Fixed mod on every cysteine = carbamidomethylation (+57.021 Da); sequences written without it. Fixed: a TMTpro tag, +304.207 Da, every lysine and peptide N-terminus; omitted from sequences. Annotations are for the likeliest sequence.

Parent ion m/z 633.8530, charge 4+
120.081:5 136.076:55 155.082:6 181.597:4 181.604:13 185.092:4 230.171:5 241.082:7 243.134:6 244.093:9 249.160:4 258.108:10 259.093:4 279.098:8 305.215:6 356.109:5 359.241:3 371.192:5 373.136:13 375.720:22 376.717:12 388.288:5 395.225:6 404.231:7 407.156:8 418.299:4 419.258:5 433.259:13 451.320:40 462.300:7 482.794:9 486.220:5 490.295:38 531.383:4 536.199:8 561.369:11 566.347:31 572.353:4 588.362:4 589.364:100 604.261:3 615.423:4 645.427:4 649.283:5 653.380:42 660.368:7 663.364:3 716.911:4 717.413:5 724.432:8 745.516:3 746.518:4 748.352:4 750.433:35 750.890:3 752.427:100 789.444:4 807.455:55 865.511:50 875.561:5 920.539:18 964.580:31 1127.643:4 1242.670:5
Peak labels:
136.076,immonium Y
155.082,int. GP
185.092,int. PS
243.134,int. EL
244.093,int. DQ
258.108,int. QE
279.098,int. YD
305.215,cleaved tag
371.192,int. QEL
373.136,int. DQE
375.720,y4^2
395.225,y5-18^2
404.231,y5^2
407.156,int. YDQ
419.258,b2
451.320,y1
462.300,a3
486.220,int. DQEL
490.295,b3
536.199,int. YDQE
561.369,a4
566.347,y2
589.364,b4
653.380,y3
724.432,a5
750.433,y4
752.427,b5
789.444,y5-18
807.455,y5
865.511,b6
920.539,y6
964.580,b7
1127.643,b8
1242.670,b9
Interpretation: GGAVYLVYDQELLGPSDK, 99%
Modifications: only the fixed ones | Chemical formula: C103[13C]14H184N22[15N]4O35 | Calculated monoisotopic mass: 2531.3769 Da | Intensity explained: 83% | Backbone bonds with an ion: 14 of 17 | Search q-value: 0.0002 | Organism: Mus musculus | Termini: one end was not made by the enzyme

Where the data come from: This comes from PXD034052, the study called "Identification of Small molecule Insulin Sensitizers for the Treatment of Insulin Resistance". organism=Mus musculus. Recorded for this sample: multiplex: pooled TMTpro-16plex channels of mixed experimental conditions. Proteins were subjected to digestion with trypsin. The measurements used Orbitrap Eclipse as the mass spectrometer and HCD for fragmentation.